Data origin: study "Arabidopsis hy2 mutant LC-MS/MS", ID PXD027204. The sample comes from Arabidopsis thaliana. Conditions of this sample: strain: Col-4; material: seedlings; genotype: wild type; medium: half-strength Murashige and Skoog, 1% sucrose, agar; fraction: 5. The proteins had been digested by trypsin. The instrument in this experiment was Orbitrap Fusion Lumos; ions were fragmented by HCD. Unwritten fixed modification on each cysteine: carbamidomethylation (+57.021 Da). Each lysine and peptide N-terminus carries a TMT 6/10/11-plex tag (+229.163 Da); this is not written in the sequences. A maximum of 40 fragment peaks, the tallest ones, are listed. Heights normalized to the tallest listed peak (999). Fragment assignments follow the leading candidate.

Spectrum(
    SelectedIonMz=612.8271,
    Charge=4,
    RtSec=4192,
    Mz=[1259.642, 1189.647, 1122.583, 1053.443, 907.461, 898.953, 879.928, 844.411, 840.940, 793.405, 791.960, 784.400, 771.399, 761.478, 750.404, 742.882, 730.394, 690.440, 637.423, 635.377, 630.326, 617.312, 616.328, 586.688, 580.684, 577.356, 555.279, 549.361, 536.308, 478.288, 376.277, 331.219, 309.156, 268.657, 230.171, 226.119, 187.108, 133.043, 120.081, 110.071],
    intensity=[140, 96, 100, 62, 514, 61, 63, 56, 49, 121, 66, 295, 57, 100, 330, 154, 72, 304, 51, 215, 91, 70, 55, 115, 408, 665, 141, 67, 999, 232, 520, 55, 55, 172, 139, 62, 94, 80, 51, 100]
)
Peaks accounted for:
mz,ion
376.277,y1 +K
536.308,y2 +C
268.657,y2++
635.377,y3 +V
750.404,y4 +D
1189.647,y8
844.411,y12++
879.928,y13++ +A
331.219,b1 +T
478.288,b2 +F
577.356,b3 +V
690.440,b4 +I
761.478,b5 +A
1122.583,b8 +SNC
1259.642,b9 +H
630.326,b9++
742.882,b11++ +PQ
793.405,b12++ +T
907.461,b14++ +ID
784.400,b12-H2O++
840.940,b13-H2O++
898.953,b14-NH3++
549.361,a3
226.119,PQ internal
555.279,PQTID internal
110.071,H immonium
120.081,F immonium
133.043,C(cam) immonium
230.171,intact tag
Candidate: TFVIASNCHPQTIDVCK
ID confidence: confident, 99%
Calculated mass: 2447.2707 Da
Backbone bonds with an ion: 13 of 16
Measured neutral mass: 2447.279 Da
Order not shown by the fragments: S6-C8, P10-Q11